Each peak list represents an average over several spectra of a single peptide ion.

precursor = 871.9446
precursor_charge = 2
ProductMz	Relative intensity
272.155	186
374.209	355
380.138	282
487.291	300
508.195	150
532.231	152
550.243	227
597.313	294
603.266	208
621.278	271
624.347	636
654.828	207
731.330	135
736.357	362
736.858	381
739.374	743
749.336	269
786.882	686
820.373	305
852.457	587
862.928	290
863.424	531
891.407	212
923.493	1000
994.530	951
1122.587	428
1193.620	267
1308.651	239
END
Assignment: GITYDAQAALDHLAQR (prob. 99%)
Molecular formula: C75H119N23O25
Calculated mass: 1741.8747 Da
Matched intensity: 99%
Bond coverage: 12 of 15
Order taken from the database: G1-I2, A14-R16
Ions assigned:
b(3) 272.16
y(3) 374.21
internal-TYD 380.14
y(4) 487.29
b(5)-H2O 532.23
b(5) 550.24
y(11) 2+ 597.31
b(6)-H2O 603.27
b(6) 621.28
y(5) 624.35
y(12) 2+ 654.83
b(7)-H2O 731.33
y(13) 2+ 736.36
y(13) 2+ iso1 736.86
y(6) 739.37
b(7) 749.34
y(14) 2+ 786.88
b(8) 820.37
y(7) 852.46
precursor-H2O 2+ 862.93
precursor-NH3 2+ 863.42
b(9) 891.41
y(8) 923.49
y(9) 994.53
y(10) 1122.59
y(11) 1193.62
y(12) 1308.65

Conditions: Sample: Zea mays. Frag. method: CID.